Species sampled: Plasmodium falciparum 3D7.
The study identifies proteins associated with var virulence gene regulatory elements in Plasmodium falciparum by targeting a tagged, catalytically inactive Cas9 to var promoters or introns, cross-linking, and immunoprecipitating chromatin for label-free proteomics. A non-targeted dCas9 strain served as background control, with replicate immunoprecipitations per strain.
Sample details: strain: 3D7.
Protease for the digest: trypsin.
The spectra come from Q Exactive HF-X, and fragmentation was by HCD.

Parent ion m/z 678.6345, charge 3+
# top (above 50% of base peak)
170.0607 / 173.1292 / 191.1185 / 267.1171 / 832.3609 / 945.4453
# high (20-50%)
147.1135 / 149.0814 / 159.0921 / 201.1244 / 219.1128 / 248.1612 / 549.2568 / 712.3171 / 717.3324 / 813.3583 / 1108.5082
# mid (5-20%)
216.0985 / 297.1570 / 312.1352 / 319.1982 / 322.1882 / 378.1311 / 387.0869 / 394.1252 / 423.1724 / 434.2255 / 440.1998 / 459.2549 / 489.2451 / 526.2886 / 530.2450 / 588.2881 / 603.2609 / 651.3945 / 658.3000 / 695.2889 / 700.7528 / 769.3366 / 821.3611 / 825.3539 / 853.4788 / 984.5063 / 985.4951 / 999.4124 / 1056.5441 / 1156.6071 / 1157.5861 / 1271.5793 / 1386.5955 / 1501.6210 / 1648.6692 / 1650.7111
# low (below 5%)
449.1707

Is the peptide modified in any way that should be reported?
None to report.

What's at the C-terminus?
Arginine (R).

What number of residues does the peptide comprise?
Peptide length = 16 residues.

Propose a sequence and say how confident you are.
#1 VTNAFDDYYIDEEHFR: 0.99

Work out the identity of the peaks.
322.1882: y2 +FR | 459.2549: y3 +H | 588.2881: y4 +E | 717.3324: y5 +E | 832.3609: y6 +D | 945.4453: y7 +I | 1108.5082: y8 +Y | 1271.5793: y9 +Y | 1386.5955: y10 +D | 1501.6210: y11 +D | 1648.6692: y12 +F | 201.1244: b2 +VT | 297.1570: b3-H2O | 173.1292: a2 | 378.1311: internal FDD | 394.1252: internal DDY | 449.1707: internal AFDD